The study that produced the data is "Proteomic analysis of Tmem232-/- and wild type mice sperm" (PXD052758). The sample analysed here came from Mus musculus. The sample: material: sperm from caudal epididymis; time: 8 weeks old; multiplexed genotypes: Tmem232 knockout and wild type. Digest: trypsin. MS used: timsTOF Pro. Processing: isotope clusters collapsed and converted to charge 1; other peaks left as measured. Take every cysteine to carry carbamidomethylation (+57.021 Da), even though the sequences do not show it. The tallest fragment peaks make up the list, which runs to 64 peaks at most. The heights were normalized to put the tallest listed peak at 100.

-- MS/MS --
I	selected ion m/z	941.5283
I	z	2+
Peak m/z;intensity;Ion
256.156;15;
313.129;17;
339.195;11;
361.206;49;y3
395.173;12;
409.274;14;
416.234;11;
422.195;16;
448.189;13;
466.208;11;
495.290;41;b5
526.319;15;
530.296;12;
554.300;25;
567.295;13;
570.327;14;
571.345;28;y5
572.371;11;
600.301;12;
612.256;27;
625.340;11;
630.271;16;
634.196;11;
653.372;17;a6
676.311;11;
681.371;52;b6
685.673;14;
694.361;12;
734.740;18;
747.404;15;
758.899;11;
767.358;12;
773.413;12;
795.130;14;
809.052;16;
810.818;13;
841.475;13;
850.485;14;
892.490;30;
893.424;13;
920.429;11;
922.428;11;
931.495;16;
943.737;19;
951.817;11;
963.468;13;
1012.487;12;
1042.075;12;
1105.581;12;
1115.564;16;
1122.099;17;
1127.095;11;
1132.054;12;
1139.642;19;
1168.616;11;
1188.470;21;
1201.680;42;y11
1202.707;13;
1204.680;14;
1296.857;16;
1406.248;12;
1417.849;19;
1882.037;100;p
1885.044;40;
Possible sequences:
- VPVAQWPALTFTPLVDK (probable, 90%)
PTMs: none; Elemental formula: C91H140N20O23; Error: +1.1 ppm; Matched intensity: 28%; Protein match: Lysine-specific demethylase 3B (Kdm3b, Q6ZPY7); Residues: 113-129; Organism: Mus musculus; Precursor neutral mass: 1881.042 Da; Stretches of unproven order: V1-Q5, P7-T12, P13-L14, V15-K17